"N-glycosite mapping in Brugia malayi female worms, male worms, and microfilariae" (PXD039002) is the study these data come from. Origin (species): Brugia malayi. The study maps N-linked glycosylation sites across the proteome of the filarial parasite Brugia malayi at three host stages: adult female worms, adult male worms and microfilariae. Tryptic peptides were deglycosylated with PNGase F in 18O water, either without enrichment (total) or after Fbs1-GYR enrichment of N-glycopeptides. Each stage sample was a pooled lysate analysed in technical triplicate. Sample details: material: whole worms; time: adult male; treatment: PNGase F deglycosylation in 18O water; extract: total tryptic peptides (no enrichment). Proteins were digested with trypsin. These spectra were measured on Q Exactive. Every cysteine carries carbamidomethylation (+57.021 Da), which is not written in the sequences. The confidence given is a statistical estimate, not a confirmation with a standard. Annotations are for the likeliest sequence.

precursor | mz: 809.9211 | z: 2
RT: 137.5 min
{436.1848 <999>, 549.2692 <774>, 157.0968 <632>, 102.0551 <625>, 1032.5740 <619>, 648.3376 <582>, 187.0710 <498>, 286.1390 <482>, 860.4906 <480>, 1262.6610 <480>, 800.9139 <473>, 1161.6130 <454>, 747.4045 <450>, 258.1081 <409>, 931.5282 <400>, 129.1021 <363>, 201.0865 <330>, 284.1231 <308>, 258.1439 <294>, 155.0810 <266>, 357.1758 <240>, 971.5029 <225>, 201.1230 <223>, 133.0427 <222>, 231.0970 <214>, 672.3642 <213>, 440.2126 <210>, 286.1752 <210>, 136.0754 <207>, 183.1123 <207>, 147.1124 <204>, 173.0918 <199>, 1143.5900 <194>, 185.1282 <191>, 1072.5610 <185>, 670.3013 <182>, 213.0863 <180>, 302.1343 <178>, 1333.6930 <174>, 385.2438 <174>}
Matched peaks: [(147.11, "y1"), (436.18, "y3"), (549.27, "y4"), (648.34, "y5"), (747.40, "y6"), (860.49, "y7"), (931.53, "y8"), (1032.57, "y9"), (1161.61, "y10"), (1262.66, "y11"), (1333.69, "y12"), (157.10, "b2"), (286.14, "b3"), (357.18, "b4"), (971.50, "b10"), (440.21, "b5-H2O"), (670.30, "b7-H2O"), (129.10, "a2"), (258.14, "a3"), (800.91, "p-H2O++"), (155.08, "internal-AT-H2O"), (173.09, "internal-AT"), (185.13, "internal-AL"), (187.07, "internal-GE"), (201.09, "internal-EA"), (213.09, "internal-TE-H2O"), (231.10, "internal-TE"), (258.11, "internal-GEA"), (284.12, "internal-EAT-H2O"), (286.18, "internal-TAL"), (302.13, "internal-EAT"), (385.24, "internal-TALV"), (102.06, "Imm-E"), (133.04, "Imm-C(cam)")]
Plausible peptides:
  VGEATETALVVLCEK, high, 99%
Modifications: only the fixed ones | Chemical formula: C69H119N17O25S | Error: -0.4 ppm | Share of listed intensity explained: 91% | From protein: Calcium-transporting ATPase (bma-sca-1, A0A0I9R347) | Protein's organism: Brugia malayi | Stretches of unproven order: V1-G2, C13-E14